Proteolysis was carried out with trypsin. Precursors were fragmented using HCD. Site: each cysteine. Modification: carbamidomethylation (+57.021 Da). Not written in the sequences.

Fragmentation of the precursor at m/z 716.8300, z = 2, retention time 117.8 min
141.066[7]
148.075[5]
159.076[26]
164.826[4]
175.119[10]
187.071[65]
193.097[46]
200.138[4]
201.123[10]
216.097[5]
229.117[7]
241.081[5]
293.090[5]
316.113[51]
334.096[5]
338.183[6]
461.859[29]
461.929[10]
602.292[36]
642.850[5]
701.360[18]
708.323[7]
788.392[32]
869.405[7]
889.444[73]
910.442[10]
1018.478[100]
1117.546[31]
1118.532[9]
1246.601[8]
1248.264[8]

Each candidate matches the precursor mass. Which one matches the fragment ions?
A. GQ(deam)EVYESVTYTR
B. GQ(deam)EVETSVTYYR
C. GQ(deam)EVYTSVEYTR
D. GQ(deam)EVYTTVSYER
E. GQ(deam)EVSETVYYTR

B, i.e. GQ(deam)EVETSVTYYR. Looking at matched b and y ions, we get 6 for A, 11 for B, 6 for C, 6 for D and 8 for E.

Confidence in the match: very high
Annotation: 175.119 (y1) | 338.183 (y2) | 602.292 (y4) | 701.360 (y5) | 788.392 (y6) | 889.444 (y7) | 1018.478 (y8) | 1117.546 (y9) | 1246.601 (y10) | 187.071 (b2) | 316.113 (b3) | 159.076 (a2) | 708.323 (precursor-NH3²⁺) | 201.123 (internal VT) | 229.117 (internal EV)